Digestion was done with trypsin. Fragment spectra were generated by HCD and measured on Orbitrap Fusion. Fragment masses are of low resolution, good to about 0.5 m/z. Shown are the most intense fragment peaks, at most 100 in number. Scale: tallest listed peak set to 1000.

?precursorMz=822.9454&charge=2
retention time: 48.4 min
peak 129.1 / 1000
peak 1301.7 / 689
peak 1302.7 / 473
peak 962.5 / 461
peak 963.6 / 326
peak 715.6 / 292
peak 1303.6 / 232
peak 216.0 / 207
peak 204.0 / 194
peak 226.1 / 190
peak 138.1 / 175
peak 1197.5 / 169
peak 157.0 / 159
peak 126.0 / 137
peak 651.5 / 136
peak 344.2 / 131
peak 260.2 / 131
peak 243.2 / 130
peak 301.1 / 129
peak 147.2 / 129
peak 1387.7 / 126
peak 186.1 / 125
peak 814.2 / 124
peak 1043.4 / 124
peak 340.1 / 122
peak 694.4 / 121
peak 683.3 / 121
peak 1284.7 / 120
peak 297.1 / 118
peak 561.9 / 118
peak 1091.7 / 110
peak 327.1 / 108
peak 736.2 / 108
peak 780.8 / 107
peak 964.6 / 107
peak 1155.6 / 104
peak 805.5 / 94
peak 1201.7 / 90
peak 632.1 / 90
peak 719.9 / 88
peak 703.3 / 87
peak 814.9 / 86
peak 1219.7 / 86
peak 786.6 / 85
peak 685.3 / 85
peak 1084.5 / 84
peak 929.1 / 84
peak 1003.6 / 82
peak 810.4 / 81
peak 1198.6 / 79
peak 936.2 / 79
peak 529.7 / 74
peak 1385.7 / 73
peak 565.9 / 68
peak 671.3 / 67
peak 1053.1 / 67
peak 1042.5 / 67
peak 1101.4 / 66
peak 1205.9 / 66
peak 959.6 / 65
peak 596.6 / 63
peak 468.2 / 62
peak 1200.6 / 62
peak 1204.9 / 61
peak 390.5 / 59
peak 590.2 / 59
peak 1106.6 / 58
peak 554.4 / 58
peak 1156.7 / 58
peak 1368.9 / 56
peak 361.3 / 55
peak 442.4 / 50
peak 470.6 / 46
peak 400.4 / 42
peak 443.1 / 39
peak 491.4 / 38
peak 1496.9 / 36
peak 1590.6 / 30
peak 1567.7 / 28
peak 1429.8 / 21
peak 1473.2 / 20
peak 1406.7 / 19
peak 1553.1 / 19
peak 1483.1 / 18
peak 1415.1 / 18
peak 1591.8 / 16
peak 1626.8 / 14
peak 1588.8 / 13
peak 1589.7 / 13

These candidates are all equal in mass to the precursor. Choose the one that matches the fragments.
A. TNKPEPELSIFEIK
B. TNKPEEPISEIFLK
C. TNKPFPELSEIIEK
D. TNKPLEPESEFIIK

D, which is TNKPLEPESEFIIK. The b and y ion matches total 11 for A, 11 for B, 11 for C and 17 for D.

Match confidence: 99%
Labelled peaks:
- y1, 147.2
- y2, 260.2
- y8, 962.5
- y9, 1091.7
- y11, 1301.7
- y11++, 651.5
- y12, 1429.8
- y12++, 715.6
- b2, 216.0
- b3, 344.2
- b5, 554.4
- b6, 683.3
- b12, 1385.7
- y1-H2O, 129.1
- y2-NH3, 243.2
- y11-NH3, 1284.7
- b3-NH3, 327.1
- p-H2O++, 814.2
- y8 isotope, 963.6
- y11 isotope, 1302.7